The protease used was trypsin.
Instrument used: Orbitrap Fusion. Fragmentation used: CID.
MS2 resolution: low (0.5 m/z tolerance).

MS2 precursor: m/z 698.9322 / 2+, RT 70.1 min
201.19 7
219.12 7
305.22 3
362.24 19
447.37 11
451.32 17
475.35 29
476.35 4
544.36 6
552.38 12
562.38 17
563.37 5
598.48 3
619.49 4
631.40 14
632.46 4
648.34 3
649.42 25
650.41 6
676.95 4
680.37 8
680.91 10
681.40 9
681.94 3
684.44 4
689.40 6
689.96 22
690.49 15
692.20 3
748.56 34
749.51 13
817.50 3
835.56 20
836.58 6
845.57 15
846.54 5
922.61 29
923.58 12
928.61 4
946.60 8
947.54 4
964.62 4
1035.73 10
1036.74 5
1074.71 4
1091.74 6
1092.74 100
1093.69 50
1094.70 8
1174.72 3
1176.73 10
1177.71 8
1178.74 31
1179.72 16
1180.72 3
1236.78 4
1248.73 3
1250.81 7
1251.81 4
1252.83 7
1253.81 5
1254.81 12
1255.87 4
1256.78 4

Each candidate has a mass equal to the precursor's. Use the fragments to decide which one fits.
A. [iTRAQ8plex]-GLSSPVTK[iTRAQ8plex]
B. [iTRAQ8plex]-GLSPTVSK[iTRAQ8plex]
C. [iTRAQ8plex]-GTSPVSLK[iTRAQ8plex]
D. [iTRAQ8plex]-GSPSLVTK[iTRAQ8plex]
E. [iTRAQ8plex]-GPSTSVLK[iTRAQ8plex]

A fits best.

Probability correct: 99%
Fragment matches: b1 362.24, a2 447.37, y1 451.32, b2 475.35, b2 isotope 476.35, b3-H2O 544.36, y2 552.38, b3 562.38, b3 isotope 563.37, b4-H2O 631.40, b4-H2O isotope 632.46, b4 649.42, b4 isotope 650.41, precursor-H2O²⁺ 689.96, y4 748.56, y4 isotope 749.51, y5 835.56, y5 isotope 836.58, b6 845.57, b6 isotope 846.54, y6 922.61, y6 isotope 923.58, b7-H2O 928.61, b7 946.60, b7 isotope 947.54, y7 1035.73, y7 isotope 1036.74